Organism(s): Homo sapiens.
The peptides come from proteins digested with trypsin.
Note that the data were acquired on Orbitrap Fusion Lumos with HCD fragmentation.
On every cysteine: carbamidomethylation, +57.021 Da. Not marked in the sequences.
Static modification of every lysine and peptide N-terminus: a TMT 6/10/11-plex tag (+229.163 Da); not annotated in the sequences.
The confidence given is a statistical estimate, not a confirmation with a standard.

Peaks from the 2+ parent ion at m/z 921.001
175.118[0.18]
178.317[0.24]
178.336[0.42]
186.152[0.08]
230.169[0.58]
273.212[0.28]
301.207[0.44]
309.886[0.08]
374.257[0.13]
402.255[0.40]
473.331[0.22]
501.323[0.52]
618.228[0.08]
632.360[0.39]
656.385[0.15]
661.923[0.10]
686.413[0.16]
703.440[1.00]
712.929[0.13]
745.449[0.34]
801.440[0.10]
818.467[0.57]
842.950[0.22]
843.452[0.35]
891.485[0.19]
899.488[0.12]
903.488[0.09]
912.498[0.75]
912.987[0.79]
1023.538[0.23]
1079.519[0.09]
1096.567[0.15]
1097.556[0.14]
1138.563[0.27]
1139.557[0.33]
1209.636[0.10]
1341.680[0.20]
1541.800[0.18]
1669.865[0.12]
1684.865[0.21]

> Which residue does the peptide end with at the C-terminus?
R, that is, arginine.

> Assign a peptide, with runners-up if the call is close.
ATVMLYDDGNKR - 99%

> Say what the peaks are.
y1 175.118 | tag ion 230.169 | a1 273.212 | b1 301.207 | a2 374.257 | b2 402.255 | a3 473.331 | b3 501.323 | b4 632.360 | y4-NH3 686.413 | y4 703.440 | b5 745.449 | y5-NH3 801.440 | y5 818.467 | b7 1023.538 | y7 1096.567 | b8 1138.563 | b8 13C 1139.557 | y8 1209.636